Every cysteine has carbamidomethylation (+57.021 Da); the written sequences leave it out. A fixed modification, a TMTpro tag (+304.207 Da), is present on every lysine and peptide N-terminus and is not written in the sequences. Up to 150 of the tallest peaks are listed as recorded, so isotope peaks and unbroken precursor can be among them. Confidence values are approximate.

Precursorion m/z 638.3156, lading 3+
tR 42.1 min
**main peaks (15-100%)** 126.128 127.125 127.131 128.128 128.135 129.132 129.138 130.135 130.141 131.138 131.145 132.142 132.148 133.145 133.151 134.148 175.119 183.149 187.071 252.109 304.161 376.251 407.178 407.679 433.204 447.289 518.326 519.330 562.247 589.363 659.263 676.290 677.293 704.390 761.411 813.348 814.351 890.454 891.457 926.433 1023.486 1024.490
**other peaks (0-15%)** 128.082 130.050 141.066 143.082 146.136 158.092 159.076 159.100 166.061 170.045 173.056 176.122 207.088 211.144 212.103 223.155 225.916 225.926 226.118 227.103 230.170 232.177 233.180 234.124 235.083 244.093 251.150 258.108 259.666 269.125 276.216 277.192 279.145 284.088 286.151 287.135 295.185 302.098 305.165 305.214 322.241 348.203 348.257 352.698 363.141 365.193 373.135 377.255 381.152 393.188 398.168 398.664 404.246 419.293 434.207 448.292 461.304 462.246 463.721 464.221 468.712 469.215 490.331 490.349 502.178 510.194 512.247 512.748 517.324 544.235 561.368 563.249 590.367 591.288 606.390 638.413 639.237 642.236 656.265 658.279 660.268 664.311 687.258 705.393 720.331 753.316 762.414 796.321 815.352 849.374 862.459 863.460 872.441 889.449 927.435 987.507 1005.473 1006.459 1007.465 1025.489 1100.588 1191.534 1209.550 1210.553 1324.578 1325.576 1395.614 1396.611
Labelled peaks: tag reporter = 126.128, tag reporter = 127.125, tag reporter = 127.131, tag reporter = 128.128, tag reporter = 128.135, tag reporter = 129.132, tag reporter = 129.138, tag reporter = 130.135, tag reporter = 130.141, tag reporter = 131.138, tag reporter = 131.145, tag reporter = 132.142, tag reporter = 132.148, tag reporter = 133.145, tag reporter = 133.151, tag reporter = 134.148, int AA = 143.082, y1-NH3 = 158.092, int AD-CO = 159.076, int DG = 173.056, y1 = 175.119, y1+i = 176.122, int PL-CO = 183.149, int AD = 187.071, int PL = 211.144, int LH-CO = 223.155, int EP = 227.103, int NE = 244.093, int LH = 251.150, int HN = 252.109, int AAD = 258.108, int DGE-H2O = 284.088, y2-H2O = 286.151, y2-NH3 = 287.135, int DGE = 302.098, y2 = 304.161, y2+i = 305.165, whole tag = 305.214, int PLH = 348.203, a1 = 348.257, int HNE-H2O = 363.141, int LHN = 365.193, int NEE = 373.135, b1 = 376.251, b1+i = 377.255, int HNE = 381.152, y6-NH3²⁺ = 398.664, y6²⁺ = 407.178, y6²⁺+i = 407.679, a2 = 419.293, y3 = 433.204, y3+i = 434.207, b2 = 447.289, b2+i = 448.292, int PLHN = 462.246, y7²⁺ = 463.721, y7²⁺+i = 464.221, a3 = 490.331, int NEEE = 502.178, int HNEE = 510.194, y8²⁺ = 512.247, y8²⁺+i = 512.748, b3 = 518.326, b3+i = 519.330, y4-H2O = 544.235, a4 = 561.368, y4 = 562.247, y4+i = 563.249, b4 = 589.363, b4+i = 590.367, int PLHNE = 591.288, y5-H2O = 658.279, y5-NH3 = 659.263, y5-NH3+i = 660.268, y5 = 676.290, y5+i = 677.293, b5 = 704.390, b5+i = 705.393, int PLHNEE = 720.331, b6 = 761.411, b6+i = 762.414, y6-NH3 = 796.321, y6 = 813.348, y6+i = 814.351, y6+2i = 815.352, a7 = 862.459, a7+i = 863.460, b7-H2O = 872.441, b7 = 890.454, b7+i = 891.457, y7 = 926.433, y7+i = 927.435, b8 = 987.507, y8-H2O = 1005.473, y8-NH3 = 1006.459, y8-NH3+i = 1007.465, y8 = 1023.486, y8+i = 1024.490, y8+2i = 1025.489, b9 = 1100.588, y10-H2O = 1191.534, y10 = 1209.550, y10+i = 1210.553, y11 = 1324.578, y11+i = 1325.576, y12 = 1395.614, y12+i = 1396.611
Match: AAAADGEPLHNEEER [0.99]
Modified residues: only the fixed ones
Elemental formula: C73[13C]7H126N22[15N]2O30
Calculated mass: 1911.9247 Da
Precursor mass error: +0.1 ppm
Intensity explained: 92%
Bond coverage: 14 of 14
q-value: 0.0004
Protein: DDRGK domain-containing protein 1 (Ddrgk1, D3ZAS9)
Observed mass: 1911.925 Da
Order not shown by the fragments: none

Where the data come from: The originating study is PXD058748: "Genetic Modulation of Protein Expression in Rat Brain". This sample is of Rattus norvegicus origin. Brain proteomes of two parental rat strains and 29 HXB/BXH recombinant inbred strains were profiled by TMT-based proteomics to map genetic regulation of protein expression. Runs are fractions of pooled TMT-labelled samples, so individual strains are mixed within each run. Protease: trypsin. The mass spectrometer used was Orbitrap Fusion, with HCD as the fragmentation method.